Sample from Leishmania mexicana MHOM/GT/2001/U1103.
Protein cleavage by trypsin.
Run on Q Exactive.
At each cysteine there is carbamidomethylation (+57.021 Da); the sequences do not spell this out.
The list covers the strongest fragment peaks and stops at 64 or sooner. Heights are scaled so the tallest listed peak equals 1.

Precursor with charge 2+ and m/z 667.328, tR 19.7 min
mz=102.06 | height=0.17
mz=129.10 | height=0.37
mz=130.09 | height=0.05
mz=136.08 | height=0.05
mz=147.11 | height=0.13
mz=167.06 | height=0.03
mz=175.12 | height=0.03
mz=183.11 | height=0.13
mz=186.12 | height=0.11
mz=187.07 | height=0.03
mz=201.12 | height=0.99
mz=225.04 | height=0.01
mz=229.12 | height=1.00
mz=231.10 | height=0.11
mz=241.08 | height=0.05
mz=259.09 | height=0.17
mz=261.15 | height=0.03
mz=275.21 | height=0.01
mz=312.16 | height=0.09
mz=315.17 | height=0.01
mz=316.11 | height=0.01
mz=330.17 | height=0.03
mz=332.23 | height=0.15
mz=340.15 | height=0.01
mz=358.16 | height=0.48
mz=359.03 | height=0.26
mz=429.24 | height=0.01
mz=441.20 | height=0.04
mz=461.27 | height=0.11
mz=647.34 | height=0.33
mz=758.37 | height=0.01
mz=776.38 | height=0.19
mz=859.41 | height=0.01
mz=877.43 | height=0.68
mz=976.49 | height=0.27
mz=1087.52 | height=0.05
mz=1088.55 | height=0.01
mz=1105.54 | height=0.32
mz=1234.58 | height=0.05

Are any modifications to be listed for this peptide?
No modifications to list.

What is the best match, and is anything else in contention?
VEEVTEGEEGKK
Chance of being right: 0.99

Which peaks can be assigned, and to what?
Imm-E (102.06); y1-H2O (129.10); y1-NH3 (130.09); y1 (147.11); internal GK (186.12); internal EG (187.07); a2 (201.12); b2 (229.12); internal TE (231.10); internal EE-H2O (241.08); internal EE (259.09); y2 (275.21); y6-H2O++ (315.17); internal EGE (316.11); a3 (330.17); y3 (332.23); b3-H2O (340.15); b3 (358.16); y4 (461.27); y6 (647.34); y7-H2O (758.37); y7 (776.38); y8-H2O (859.41); y8 (877.43); y9 (976.49); y10-H2O (1087.52); y10 (1105.54); y11 (1234.58)

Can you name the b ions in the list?
b2 and b3.

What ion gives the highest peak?
m/z 229.12 is assigned as b2, that is, the first 2 residues (VE), charge 1+.

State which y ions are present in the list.
y1, y2, y3, y4, y6, y7, y8, y9, y10 and y11.